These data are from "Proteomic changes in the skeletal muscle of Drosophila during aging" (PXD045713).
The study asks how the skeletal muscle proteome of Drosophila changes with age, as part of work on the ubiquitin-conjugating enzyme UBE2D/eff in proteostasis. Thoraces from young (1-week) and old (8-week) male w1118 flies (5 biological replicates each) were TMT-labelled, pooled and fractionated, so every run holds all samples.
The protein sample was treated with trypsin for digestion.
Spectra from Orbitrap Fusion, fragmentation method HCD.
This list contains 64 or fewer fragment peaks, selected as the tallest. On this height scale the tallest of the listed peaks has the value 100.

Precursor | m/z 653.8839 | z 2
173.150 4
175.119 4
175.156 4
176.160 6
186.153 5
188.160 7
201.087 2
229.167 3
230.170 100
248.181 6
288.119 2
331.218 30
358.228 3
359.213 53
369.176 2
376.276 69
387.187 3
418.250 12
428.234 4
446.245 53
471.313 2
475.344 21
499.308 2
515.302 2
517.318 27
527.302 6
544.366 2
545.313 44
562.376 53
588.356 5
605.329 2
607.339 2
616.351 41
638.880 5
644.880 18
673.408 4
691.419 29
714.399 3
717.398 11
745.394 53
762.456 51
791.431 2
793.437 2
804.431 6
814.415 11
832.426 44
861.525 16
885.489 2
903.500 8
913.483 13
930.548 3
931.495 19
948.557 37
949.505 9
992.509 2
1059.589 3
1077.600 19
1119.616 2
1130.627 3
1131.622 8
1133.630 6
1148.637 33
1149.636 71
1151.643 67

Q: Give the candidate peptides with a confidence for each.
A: (+229.16)-ESVAESVK(+229.16)
Chance of being right: 99%

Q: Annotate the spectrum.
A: {"230.170": "tag ion", "376.276": "y1", "359.213": "b1", "562.376": "y3", "446.245": "b2", "745.394": "b5", "762.456": "y5", "545.313": "b3", "832.426": "b6", "616.351": "b4", "948.557": "y7", "331.218": "a1", "691.419": "y4", "517.318": "a3", "475.344": "y2", "931.495": "b7", "644.880": "parent-H2O++", "861.525": "y6", "913.483": "b7-H2O", "418.250": "a2", "814.415": "b6-H2O", "717.398": "a5", "903.500": "a7", "527.302": "b3-H2O", "804.431": "a6", "588.356": "a4", "673.408": "y4-H2O", "428.234": "b2-H2O", "930.548": "y7-H2O", "387.187": "internal-SVAE", "544.366": "y3-H2O", "288.119": "internal-AES", "201.087": "internal-AE"}

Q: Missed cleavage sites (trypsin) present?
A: The peptide contains none.

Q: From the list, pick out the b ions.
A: b1, b2, b3, b4, b5, b6 and b7.

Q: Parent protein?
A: Microtubule-associated protein futsch (futsch, Q9W596), residues 1566 to 1573.